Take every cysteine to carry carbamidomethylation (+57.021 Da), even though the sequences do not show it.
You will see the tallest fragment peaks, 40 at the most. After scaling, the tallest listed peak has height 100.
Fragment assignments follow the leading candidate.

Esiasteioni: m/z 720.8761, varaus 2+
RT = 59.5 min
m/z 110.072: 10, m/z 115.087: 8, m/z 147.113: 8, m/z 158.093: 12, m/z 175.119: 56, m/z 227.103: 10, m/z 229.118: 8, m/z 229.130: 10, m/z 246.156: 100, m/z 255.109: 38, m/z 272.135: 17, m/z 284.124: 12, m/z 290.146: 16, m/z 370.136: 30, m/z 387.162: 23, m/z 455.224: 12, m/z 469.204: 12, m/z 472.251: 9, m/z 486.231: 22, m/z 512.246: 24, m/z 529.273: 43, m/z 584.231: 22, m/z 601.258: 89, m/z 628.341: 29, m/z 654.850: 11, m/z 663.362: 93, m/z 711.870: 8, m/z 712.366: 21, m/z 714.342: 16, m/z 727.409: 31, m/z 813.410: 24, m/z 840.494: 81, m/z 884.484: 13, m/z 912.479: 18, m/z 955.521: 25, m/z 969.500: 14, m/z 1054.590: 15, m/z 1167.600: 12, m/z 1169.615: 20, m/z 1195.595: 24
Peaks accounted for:
mz,ion
175.119,y1
246.156,y2
472.251,y4
529.273,y5
628.341,y6
727.409,y7
840.494,y8
955.521,y9
1054.590,y10
1169.615,y11
663.362,y12++
272.135,b2
387.162,b3
486.231,b4
601.258,b5
714.342,b6
813.410,b7
912.479,b8
969.500,b9
1195.595,b11
158.093,y1-NH3
229.130,y2-NH3
455.224,y4-NH3
512.246,y5-NH3
654.850,y12-NH3++
255.109,b2-NH3
370.136,b3-NH3
469.204,b4-NH3
584.231,b5-NH3
884.484,a8
1167.600,a11
711.870,parent-H2O++
712.366,parent-NH3++
227.103,int(PE)
229.118,int(DI)
284.124,int(GPE)
Shortlist:
- DRDVDIVVGPEAR	99%
Backbone bonds with an ion: 11 of 12; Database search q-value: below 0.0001; Observed mass: 1439.738 Da

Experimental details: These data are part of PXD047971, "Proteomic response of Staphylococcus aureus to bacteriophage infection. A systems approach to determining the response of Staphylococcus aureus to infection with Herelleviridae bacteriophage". Source organism: Staphylococcus aureus. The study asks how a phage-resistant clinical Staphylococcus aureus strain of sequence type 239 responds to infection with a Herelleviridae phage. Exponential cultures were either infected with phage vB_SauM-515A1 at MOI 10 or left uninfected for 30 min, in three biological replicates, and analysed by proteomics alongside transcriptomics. Enzyme: trypsin. Spectrometer: Q Exactive HF.